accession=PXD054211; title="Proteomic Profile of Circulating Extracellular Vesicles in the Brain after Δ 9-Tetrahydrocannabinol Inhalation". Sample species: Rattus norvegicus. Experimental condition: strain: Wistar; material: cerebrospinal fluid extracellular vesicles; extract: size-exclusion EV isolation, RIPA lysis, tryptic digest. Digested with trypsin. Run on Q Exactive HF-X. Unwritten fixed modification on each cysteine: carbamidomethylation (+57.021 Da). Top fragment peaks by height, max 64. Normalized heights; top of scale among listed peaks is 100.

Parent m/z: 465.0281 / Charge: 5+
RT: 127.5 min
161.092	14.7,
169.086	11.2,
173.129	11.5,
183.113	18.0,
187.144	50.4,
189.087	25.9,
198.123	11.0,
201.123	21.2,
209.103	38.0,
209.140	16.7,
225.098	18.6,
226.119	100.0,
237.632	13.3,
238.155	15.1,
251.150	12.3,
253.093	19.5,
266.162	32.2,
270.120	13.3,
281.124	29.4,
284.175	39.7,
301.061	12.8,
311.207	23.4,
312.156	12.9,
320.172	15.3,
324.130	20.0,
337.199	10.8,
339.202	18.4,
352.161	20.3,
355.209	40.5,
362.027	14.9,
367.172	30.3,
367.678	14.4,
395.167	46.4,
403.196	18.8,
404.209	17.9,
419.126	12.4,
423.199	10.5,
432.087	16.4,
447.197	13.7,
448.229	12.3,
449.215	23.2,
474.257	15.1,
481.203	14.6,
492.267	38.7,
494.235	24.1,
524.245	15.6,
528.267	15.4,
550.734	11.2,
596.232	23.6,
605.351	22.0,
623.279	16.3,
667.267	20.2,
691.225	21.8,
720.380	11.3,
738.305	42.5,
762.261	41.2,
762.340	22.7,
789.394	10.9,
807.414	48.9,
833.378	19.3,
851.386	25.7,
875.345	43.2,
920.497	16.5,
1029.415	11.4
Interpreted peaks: y2 +HK at 284.175, y3 +A at 355.209, y4 +H at 492.267, y5 +L at 605.351, y6 +D at 720.380, y7 +S at 807.414, y7²⁺ at 404.209, y8 +L at 920.497, b4 at 395.167, b5 +V at 494.235, b6 +E at 623.279, b7 +D[Cation:Al] at 762.261, b8 +L at 875.345, b10 +PG at 1029.415, b11²⁺ +A at 550.734, y2-H2O at 266.162, y3-H2O at 337.199, y4-H2O at 474.257, y7-H2O at 789.394, a4 at 367.172, internal PGA at 226.119, internal ADH at 324.130, internal LPGA at 339.202, internal DHV at 352.161, internal ADHV at 423.199, internal DHVE at 481.203
Putative peptide: AADHVEDLPGALSTLSDLHAHK with an aluminium ion in place of three protons (+23.958 Da); the site is not settled, 0.90
Neutral mass: 2320.104 Da